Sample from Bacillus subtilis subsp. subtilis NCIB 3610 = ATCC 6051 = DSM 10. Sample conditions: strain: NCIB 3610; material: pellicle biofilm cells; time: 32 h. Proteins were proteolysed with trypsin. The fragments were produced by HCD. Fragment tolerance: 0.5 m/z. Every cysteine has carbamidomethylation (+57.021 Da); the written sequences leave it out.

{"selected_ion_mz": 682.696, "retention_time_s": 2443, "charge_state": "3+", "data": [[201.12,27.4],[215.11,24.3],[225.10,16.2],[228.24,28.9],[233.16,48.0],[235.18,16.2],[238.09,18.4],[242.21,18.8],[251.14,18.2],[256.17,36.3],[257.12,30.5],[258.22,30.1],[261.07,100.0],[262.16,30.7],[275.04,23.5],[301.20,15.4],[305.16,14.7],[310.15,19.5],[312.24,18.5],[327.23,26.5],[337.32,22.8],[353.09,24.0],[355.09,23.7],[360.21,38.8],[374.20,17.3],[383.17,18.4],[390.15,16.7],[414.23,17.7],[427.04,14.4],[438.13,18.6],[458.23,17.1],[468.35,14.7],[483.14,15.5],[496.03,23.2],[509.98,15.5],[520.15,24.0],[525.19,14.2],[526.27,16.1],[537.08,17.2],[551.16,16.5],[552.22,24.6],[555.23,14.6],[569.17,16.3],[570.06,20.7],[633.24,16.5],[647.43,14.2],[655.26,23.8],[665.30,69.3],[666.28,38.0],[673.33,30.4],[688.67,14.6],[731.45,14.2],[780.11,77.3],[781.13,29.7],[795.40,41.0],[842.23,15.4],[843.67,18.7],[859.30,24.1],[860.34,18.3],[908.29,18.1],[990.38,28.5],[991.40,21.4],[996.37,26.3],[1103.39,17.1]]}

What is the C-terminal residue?
It is lysine (K).

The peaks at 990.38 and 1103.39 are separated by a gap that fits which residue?
The interval measures 113.01 and matches leucine or isoleucine (L/I), residue mass 113.08.

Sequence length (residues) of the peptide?
Peptide length = 18 residues.

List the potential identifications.
MEVKPSAVTLMADRLEQK
Reliability: 0.99

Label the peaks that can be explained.
275.04 (y2+) | 673.33 (y5+) | 859.30 (y7+) | 990.38 (y8+) | 1103.39 (y9+) | 552.22 (y9++) | 731.45 (y13++) | 780.11 (y14++) | 261.07 (b2+) | 360.21 (b3+) | 233.16 (a2+) | 655.26 (b6-NH3+ or y5-H2O+) | 991.40 (y8+ isotope)

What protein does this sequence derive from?
HTH-type transcriptional repressor MdtR (mdtR, O32181), residues 61 to 78.